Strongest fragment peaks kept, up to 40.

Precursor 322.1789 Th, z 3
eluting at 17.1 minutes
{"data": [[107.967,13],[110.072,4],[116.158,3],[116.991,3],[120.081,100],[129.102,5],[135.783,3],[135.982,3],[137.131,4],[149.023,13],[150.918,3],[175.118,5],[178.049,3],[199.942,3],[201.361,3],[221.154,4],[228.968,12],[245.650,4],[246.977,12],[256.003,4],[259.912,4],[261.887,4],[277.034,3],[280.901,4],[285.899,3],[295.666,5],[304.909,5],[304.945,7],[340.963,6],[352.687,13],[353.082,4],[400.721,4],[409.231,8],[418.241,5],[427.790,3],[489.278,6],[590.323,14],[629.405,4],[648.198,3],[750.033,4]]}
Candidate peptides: {"FLNTAKDR": "99%"}
Modifications: none
Molecular formula: C42H69N13O13
Precursor mass error: +1.1 ppm
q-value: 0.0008
Source protein: Complement C3 (C3, P01027)
Protein positions: 1210-1217
Species: Mus musculus
Stretches of unproven order: K6-D7
Explained peaks: 175.118 = y_1, 418.241 = y_3, 489.278 = y_4, 590.323 = y_5, 295.666 = y_5^2, 352.687 = y_6^2, 409.231 = y_7^2, 400.721 = y_7-NH3^2, 120.081 = imm. F

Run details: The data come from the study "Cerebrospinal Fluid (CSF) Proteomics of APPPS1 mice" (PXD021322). Species: Mus musculus. Sample details: material: cerebrospinal fluid; time: adult. Enzymatic digestion was performed using trypsin. How were the spectra acquired? On Q Exactive, using HCD.